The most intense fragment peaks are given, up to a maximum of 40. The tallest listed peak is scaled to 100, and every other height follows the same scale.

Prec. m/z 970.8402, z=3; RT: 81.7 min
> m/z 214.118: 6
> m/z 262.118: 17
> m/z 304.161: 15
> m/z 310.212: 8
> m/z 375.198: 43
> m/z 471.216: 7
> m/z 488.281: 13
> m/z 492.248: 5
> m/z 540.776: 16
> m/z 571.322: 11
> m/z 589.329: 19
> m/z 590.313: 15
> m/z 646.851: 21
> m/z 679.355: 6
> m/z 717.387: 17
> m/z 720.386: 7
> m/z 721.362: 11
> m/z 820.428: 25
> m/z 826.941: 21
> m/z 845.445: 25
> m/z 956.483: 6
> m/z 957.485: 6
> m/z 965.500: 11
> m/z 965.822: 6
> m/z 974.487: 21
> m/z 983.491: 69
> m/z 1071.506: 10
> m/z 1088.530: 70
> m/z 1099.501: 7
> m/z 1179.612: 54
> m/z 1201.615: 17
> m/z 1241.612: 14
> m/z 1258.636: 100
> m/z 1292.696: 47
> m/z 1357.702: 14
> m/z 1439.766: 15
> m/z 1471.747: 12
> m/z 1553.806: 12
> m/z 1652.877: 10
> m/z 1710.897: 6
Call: [Carbamyl]-EGQLLHVYPVLFNVGINEQQTLAER
Confidence: secure
Runners-up: none found
Modified residues: carbamylation on the N-terminus
Elemental formula: C130H204N36O40
Mass error: -1.6 ppm
Explained intensity: 96%
From protein: Inositol polyphosphate 4-phosphatase type II (INPP4B, O15327)
Residues: 735-759
Protein's organism: Homo sapiens
Precursor neutral mass: 2909.499 Da
Order taken from the database: E1-L4, L5-H6, E24-R25
Peaks accounted for: 214.118 internal NV, 262.118 internal FN, 304.161 y2, 310.212 internal PVL, 375.198 y3, 471.216 b4, 488.281 y4, 492.248 b8++, 540.776 b9++, 571.322 y5-H2O, 589.329 y5, 590.313 b10++, 646.851 b11++, 679.355 y12++, 717.387 y6, 720.386 b12++, 721.362 b6, 820.428 b7, 826.941 b14++, 845.445 y7, 956.483 y8-H2O, 957.485 y8-H2O 13C, 974.487 y8, 983.491 b8, 1071.506 y9-NH3, 1088.530 y9, 1179.612 b10, 1201.615 y10, 1241.612 y11-NH3, 1258.636 y11, 1292.696 b11, 1357.702 y12, 1439.766 b12, 1471.747 y13, 1553.806 b13, 1652.877 b14

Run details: The sample was prepared from Homo sapiens. Recorded for this sample: strain: BT-474; material: cultured breast cancer cells; extract: full proteome, hydrophilic strong anion exchange fractionation; fraction: 15. Digested with trypsin. Precursors were fragmented using HCD.